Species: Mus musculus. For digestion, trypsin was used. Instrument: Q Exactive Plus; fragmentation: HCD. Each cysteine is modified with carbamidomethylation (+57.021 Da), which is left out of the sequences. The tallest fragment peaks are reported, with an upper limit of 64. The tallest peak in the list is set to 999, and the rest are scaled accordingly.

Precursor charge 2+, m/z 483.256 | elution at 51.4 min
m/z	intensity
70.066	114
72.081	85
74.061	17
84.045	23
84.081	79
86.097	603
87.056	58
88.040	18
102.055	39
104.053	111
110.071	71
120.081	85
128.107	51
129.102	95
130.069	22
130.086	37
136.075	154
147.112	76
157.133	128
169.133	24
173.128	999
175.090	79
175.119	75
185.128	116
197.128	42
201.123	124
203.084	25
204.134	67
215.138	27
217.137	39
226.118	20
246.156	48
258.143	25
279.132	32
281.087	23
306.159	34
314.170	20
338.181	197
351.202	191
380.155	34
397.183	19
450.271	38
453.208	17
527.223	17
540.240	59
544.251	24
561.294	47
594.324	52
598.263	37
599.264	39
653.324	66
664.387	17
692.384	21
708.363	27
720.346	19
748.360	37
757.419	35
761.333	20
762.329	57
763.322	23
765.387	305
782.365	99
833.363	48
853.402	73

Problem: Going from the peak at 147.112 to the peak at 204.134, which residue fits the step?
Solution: Peak-to-peak difference 57.022; matches glycine (G), residue mass 57.021.

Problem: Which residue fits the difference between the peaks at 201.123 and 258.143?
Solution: The step is 57.020; glycine (G) has residue mass 57.021 and matches it.

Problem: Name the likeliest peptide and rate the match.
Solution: {"SIGNGSVFGK": "99%"}

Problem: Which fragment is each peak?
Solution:
mz,ion
173.128,a2
86.097,imm L/I
765.387,y8
351.202,y3
201.123,b2
129.102,y1-H2O
72.081,imm V
120.081,imm F
84.081,imm K-NH3
147.112,y1
204.134,y2
87.056,imm N
594.324,y6
450.271,y4
130.086,y1-NH3
748.360,y8-NH3
708.363,y7
258.143,b3

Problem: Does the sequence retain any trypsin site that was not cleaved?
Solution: None present.

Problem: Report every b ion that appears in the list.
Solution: b2 and b3.